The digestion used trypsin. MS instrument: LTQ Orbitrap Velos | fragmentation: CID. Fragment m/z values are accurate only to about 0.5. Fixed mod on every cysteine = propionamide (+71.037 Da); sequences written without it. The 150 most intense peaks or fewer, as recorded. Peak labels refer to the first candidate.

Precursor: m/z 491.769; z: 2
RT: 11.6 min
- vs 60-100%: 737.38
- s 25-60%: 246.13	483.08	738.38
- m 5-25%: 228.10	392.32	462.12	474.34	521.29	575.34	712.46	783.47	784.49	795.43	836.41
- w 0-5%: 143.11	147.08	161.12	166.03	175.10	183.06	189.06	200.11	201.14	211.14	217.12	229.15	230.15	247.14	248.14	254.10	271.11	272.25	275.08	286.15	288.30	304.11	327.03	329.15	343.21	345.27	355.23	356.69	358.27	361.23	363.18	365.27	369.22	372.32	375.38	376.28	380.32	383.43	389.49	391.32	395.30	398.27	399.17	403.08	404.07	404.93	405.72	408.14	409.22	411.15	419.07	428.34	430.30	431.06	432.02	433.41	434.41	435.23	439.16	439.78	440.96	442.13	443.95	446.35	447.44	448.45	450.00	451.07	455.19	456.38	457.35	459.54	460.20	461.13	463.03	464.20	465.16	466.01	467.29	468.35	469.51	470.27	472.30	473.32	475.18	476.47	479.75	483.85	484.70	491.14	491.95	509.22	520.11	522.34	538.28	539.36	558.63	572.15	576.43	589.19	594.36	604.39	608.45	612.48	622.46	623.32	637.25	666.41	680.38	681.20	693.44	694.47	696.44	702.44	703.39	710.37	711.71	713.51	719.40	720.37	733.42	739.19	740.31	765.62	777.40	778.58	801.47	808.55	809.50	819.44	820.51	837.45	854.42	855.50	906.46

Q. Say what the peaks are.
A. 147.08 -> y_1 | 246.13 -> y_2 | 462.12 -> y_4 | 575.34 -> y_5 | 712.46 -> y_6 | 783.47 -> y_7 | 392.32 -> y_7^2+ | 456.38 -> y_8^2+ | 200.11 -> b_2 | 408.14 -> b_4 | 521.29 -> b_5 | 737.38 -> b_7 | 836.41 -> b_8 | 228.10 -> y_2-H2O | 183.06 -> b_2-NH3 | 719.40 -> b_7-H2O | 483.08 -> p-H2O^2+ | 409.22 -> b_4 isotope | 463.03 -> y_4 isotope | 522.34 -> b_5 isotope | 576.43 -> y_5 isotope | 713.51 -> y_6 isotope | 738.38 -> b_7 isotope | 784.49 -> y_7 isotope | 837.45 -> b_8 isotope

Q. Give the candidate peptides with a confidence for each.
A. AQAHLTDVK
Conf.: 0.99

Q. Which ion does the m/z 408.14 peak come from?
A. The peak at m/z 408.14 comes from b_4, that is, the first 4 residues (AQAH), charge 1+.